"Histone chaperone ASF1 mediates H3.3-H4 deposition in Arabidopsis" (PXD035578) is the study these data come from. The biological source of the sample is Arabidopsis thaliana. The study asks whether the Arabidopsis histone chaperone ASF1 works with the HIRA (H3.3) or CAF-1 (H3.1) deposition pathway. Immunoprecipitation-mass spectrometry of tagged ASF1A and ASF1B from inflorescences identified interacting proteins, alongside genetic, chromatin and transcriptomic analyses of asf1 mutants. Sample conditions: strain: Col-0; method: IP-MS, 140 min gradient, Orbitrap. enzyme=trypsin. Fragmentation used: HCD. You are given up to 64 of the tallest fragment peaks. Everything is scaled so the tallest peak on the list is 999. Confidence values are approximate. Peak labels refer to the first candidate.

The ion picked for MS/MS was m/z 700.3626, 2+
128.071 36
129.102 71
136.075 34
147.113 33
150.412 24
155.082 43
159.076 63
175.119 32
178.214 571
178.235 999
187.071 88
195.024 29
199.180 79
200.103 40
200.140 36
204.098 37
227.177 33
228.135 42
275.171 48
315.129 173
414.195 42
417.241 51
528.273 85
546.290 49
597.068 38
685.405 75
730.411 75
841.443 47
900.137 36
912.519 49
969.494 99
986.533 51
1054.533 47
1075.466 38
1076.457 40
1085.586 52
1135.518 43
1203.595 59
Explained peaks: {"y1 +K": 147.11, "y2 +Q": 275.17, "y4 +AA": 417.24, "y5 +E": 546.29, "y7 +AI": 730.41, "y9 +QQ": 986.53, "y10 +V": 1085.59, "b2 +DA": 187.07, "b3 +Q": 315.13, "b4 +V": 414.20, "b10": 1054.53, "y1-H2O": 129.10, "y5-H2O": 528.27, "y8-NH3": 841.44, "y9-NH3": 969.49, "a2": 159.08}
Match: DAQVQQAIEAAQK (99%)
PTMs: none
Formula: C58H98N18O22
Calculated monoisotopic mass: 1398.7103 Da
Error: +0.2 ppm
Explained intensity: 31%
Bond coverage: 9 of 12
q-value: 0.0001
Neutral mass: 1398.711 Da
Residues the ladder does not order: D1-A2, A7-I8